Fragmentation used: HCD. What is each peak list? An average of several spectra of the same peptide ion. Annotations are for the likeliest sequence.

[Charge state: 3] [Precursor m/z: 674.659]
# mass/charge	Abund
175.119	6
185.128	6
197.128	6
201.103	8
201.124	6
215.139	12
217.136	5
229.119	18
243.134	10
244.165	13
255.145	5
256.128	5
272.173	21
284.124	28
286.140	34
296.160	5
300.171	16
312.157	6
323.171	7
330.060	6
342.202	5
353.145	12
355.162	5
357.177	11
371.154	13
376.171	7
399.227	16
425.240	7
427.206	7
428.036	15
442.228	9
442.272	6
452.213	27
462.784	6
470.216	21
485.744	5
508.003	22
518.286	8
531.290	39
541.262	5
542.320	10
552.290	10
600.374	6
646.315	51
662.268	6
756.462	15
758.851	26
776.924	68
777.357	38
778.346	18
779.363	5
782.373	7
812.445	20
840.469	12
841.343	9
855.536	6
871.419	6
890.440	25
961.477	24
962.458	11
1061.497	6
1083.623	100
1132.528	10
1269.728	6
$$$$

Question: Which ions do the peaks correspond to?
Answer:
y1 +R 175.119
y2 +P 272.173
y5 +GTT 531.290
y6 +D 646.315
y7 +M 777.357
y8 +I 890.440
y9 +A 961.477
b2 +ID 229.119
b3 +L 342.202
b4 +G 399.227
b10 1061.497
b11 +A 1132.528
y2-NH3 255.145
a2 201.124
int. DLG 286.140
int. GTTP 357.177

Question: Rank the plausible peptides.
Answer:
#1 IDLGTTNSC[+57.0215]VAIMDGTTPR: 99%